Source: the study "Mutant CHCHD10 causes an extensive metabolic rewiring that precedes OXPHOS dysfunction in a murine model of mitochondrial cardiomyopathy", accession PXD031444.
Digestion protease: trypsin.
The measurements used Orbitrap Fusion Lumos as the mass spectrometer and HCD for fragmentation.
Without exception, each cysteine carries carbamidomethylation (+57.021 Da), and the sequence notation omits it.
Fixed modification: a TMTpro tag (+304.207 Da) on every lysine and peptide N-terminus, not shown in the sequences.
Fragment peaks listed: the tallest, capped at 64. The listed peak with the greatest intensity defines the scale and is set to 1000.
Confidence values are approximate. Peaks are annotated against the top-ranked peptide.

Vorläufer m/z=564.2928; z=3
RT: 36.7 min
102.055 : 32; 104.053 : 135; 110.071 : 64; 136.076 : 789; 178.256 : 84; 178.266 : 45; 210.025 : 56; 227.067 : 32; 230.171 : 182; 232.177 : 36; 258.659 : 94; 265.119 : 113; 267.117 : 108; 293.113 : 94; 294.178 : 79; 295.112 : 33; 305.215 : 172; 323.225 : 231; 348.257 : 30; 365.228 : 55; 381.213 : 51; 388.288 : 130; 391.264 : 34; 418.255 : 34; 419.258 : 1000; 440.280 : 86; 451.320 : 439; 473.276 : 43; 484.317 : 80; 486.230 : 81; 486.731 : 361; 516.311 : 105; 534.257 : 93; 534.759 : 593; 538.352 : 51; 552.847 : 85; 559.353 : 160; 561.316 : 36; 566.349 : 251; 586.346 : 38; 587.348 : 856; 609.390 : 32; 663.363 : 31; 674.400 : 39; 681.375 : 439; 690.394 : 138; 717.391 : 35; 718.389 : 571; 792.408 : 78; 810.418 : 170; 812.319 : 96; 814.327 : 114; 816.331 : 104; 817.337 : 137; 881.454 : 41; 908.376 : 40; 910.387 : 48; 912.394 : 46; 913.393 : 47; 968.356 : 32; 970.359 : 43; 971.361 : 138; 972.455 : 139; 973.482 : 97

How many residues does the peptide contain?
9 residues long.

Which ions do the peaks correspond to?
{"451.320": "y1 +K", "566.349": "y2 +D", "681.375": "y3 +N[Deamidated]", "810.418": "y4 +E", "973.482": "y5 +Y", "419.258": "b1 +N", "516.311": "b2 +P", "587.348": "b3 +A", "718.389": "b4 +M", "881.454": "b5 +Y", "663.363": "y3-H2O", "792.408": "y4-H2O", "391.264": "a1", "559.353": "a3", "690.394": "a4", "265.119": "internal-YE-CO", "267.117": "internal-MY-CO", "293.113": "internal-YE", "295.112": "internal-MY", "102.055": "E immonium", "104.053": "M immonium", "136.076": "Y immonium", "305.215": "intact tag"}

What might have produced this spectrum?
NPAMYEN[Deamidated]DK
Probability correct: 0.99

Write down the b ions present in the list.
b1, b2, b3, b4 and b5.

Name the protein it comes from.
Cytochrome b-c1 complex subunit 8 (Uqcrq, Q9CQ69), residues 74 to 82.